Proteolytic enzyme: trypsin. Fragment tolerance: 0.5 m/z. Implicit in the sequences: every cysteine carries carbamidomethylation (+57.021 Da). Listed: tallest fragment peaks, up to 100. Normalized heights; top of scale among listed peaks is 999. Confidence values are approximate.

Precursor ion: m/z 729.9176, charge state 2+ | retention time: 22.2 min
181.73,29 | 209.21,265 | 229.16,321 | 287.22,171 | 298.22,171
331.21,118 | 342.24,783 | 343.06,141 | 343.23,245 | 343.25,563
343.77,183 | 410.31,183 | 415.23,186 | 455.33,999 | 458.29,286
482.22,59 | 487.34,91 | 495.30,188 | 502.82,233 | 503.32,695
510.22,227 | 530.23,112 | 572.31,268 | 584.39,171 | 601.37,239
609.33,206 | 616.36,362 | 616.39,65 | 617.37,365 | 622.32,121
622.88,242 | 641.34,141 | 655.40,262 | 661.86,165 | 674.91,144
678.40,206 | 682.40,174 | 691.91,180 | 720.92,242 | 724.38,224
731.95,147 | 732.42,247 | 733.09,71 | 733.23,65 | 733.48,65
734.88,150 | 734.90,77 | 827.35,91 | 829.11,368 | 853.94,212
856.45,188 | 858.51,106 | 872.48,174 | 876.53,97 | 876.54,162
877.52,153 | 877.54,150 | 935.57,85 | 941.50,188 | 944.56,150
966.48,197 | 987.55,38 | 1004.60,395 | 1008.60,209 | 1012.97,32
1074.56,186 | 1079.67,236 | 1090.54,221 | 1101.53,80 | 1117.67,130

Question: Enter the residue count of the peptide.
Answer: 12 amino acid residues.

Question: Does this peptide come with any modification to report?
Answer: None.

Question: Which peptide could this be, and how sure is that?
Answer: DILIQFLEPSKR (very high)

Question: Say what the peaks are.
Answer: 487.34 (y4) | 616.36 (y5) | 876.54 (y7) | 1004.60 (y8) | 502.82 (y8++) | 1117.67 (y9) | 229.16 (b2) | 342.24 (b3) | 455.33 (b4) | 858.51 (y7-H2O) | 987.55 (y8-NH3) | 944.56 (a8) | 720.92 (precursor-H2O++)

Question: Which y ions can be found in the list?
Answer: y4, y5, y7, y8 and y9.